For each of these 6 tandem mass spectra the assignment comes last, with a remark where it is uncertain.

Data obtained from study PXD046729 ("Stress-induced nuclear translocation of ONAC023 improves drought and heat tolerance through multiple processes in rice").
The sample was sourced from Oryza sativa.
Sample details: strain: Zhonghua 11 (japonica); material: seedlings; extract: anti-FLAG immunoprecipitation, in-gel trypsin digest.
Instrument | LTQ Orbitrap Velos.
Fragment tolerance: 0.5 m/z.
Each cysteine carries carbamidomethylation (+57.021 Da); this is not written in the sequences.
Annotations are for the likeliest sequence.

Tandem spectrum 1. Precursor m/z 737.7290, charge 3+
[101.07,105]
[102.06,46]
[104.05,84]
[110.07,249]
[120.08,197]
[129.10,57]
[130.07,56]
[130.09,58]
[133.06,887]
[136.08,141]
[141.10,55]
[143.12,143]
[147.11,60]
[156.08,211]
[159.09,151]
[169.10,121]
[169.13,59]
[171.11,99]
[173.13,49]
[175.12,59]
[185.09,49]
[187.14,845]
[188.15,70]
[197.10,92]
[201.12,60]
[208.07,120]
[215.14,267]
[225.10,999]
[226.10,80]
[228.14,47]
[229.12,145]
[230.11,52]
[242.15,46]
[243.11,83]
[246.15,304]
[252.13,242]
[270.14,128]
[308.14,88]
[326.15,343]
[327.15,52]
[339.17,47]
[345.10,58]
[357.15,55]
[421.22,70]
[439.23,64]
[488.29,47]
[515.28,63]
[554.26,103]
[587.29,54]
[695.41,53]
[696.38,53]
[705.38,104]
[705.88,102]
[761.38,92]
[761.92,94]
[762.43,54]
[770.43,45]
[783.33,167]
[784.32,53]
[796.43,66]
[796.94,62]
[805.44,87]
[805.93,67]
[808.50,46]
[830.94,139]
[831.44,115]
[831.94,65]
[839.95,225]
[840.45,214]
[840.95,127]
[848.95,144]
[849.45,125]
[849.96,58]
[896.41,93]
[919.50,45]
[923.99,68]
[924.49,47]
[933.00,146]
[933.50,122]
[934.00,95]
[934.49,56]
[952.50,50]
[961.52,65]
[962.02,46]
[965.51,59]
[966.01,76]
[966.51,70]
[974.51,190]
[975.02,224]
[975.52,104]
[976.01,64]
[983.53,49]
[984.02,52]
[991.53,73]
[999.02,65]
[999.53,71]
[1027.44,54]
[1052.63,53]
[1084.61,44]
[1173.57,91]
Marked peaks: no ion series assigned
Candidate peptides: no confident match
Neutral mass: 2210.165 Da

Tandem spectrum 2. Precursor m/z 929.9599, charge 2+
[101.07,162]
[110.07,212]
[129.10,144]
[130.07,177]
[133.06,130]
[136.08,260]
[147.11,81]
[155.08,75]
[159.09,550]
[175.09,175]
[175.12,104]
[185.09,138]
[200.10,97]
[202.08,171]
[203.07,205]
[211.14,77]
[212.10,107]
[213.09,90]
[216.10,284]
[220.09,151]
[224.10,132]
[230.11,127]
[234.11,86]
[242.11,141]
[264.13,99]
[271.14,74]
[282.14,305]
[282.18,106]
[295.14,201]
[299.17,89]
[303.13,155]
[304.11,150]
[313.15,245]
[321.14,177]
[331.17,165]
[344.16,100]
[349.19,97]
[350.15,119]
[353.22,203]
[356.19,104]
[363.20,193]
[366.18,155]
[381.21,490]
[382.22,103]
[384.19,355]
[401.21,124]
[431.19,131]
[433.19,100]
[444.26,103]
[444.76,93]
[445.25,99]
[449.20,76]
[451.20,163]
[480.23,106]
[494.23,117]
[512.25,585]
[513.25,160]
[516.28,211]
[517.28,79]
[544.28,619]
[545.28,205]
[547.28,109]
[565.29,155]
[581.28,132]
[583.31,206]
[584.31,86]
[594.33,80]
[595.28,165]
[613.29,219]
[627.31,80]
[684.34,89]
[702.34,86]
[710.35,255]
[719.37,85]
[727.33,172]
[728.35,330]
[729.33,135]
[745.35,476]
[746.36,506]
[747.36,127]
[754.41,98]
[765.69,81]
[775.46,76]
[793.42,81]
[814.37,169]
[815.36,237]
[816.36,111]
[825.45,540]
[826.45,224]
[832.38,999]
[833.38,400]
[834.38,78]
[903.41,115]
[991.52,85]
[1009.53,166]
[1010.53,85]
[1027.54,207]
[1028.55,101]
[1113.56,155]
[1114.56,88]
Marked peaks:
y1 175.09
y4 512.25
y5 583.31
y6 746.36
b4 545.28
b8 1113.56
y2-NH3 295.14
y4-H2O 494.23
y5-H2O 565.29
y6-H2O 728.35
y7-H3PO4 or b6-H2O 815.36
imm(H) 110.07
imm(Y) 136.08
y4 isotope 513.25
y5 isotope 584.31
y6 isotope 747.36
b8 isotope 1114.56
Candidate peptides: {"[+42.0106]-YIILKCIS[+79.9663]YAISHR": "confident"}
Mods: acetylation on the N-terminus and phosphorylation on S8
Monoisotopic mass: 1857.9212 Da
Precursor error: -8.6 ppm
Share of listed intensity explained: 21%
Neutral mass: 1857.905 Da
Stretches of unproven order: Y1-L4, K5-S8, I11-H13

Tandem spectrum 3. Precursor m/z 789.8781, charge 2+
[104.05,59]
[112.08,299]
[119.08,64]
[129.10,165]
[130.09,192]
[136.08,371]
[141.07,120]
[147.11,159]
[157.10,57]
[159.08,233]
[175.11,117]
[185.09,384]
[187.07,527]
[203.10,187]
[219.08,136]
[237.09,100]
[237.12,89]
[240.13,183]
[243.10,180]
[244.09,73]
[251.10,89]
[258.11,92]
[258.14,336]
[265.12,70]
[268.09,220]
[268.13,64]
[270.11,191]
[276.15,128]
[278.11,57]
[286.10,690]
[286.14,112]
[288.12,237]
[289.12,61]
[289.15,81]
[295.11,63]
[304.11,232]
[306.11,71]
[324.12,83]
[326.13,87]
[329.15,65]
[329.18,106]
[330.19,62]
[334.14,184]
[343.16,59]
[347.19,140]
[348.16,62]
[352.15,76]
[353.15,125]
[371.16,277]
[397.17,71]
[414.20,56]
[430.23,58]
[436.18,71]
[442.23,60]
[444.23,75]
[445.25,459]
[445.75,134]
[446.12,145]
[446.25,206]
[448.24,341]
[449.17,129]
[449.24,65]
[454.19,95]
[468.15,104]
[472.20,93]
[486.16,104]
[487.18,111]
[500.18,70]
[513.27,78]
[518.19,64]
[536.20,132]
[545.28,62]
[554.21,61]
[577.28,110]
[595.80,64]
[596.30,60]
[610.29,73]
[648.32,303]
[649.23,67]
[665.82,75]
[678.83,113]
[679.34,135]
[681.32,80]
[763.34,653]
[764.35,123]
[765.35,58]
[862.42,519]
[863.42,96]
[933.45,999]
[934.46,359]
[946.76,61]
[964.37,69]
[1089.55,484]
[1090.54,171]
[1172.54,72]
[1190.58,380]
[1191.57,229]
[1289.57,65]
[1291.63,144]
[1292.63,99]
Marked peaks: no ion series assigned
Candidate peptides: no reliable match
Neutral mass: 1577.742 Da

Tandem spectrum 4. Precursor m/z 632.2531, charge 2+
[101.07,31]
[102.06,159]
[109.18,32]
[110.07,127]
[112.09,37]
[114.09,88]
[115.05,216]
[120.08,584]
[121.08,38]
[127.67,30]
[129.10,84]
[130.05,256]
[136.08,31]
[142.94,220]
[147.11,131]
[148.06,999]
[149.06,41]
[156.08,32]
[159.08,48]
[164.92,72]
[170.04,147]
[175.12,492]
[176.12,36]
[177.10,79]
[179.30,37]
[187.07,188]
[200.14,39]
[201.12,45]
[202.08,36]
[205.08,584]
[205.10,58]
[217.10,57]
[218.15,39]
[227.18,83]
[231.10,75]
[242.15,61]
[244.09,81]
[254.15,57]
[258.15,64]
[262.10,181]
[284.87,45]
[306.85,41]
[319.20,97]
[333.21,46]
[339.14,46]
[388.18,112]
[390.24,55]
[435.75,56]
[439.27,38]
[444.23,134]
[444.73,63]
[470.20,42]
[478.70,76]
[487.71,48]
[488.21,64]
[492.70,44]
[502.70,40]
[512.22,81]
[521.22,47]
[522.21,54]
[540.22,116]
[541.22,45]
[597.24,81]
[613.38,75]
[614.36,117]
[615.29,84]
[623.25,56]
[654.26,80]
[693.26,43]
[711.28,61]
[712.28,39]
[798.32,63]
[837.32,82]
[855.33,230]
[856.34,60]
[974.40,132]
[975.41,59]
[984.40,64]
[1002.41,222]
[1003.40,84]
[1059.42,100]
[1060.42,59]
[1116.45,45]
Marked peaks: no ion series assigned
Candidate peptides: not identified
Neutral mass: 1262.492 Da

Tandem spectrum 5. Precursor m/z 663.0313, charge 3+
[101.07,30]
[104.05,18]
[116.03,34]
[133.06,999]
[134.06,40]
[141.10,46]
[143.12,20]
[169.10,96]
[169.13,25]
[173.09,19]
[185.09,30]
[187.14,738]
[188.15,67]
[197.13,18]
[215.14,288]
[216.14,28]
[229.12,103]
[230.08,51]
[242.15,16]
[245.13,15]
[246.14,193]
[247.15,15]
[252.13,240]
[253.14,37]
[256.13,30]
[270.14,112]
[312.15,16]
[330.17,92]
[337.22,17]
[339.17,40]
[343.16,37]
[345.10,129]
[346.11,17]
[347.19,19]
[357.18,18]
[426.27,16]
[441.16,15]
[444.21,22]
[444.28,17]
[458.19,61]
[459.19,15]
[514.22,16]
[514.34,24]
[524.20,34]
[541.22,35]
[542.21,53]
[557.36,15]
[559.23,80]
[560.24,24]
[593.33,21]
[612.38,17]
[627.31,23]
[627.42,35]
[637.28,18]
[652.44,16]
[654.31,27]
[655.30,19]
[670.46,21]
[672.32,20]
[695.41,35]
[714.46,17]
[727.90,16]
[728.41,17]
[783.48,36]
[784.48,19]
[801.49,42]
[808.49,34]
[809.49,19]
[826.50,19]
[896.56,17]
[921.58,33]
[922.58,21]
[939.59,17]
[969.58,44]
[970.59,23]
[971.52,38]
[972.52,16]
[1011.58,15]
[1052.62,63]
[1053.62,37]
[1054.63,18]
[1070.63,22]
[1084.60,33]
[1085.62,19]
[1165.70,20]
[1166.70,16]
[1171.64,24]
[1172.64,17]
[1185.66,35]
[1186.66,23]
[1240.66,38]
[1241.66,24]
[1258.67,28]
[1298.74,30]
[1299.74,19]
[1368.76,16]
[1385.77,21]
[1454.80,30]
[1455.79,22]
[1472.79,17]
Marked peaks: no ion series assigned
Candidate peptides: none found
Neutral mass: 1986.072 Da

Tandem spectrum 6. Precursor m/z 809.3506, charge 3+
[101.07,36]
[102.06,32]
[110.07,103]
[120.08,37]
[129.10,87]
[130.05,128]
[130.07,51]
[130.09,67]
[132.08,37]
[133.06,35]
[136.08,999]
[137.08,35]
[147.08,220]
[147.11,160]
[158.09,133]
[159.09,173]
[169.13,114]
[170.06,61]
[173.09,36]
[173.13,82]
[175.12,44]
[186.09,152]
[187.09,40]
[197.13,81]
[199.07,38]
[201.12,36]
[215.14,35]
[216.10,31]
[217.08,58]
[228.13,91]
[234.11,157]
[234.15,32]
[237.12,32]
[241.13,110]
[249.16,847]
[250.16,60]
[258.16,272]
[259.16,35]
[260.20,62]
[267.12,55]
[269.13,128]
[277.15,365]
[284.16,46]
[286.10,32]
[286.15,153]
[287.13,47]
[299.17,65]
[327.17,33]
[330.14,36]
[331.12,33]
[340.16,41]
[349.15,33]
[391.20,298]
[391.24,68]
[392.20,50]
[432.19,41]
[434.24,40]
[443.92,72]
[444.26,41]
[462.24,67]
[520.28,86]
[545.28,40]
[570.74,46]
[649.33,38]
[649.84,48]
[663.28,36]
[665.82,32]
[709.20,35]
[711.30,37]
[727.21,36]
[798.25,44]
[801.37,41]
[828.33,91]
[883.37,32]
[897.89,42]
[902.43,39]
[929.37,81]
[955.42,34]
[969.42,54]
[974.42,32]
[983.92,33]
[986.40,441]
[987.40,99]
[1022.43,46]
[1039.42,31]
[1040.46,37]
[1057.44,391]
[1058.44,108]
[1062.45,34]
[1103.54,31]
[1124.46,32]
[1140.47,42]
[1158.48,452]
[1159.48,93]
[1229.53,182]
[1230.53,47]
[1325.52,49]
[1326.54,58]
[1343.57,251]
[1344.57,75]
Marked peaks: no ion series assigned
Candidate peptides: not identified
Neutral mass: 2425.030 Da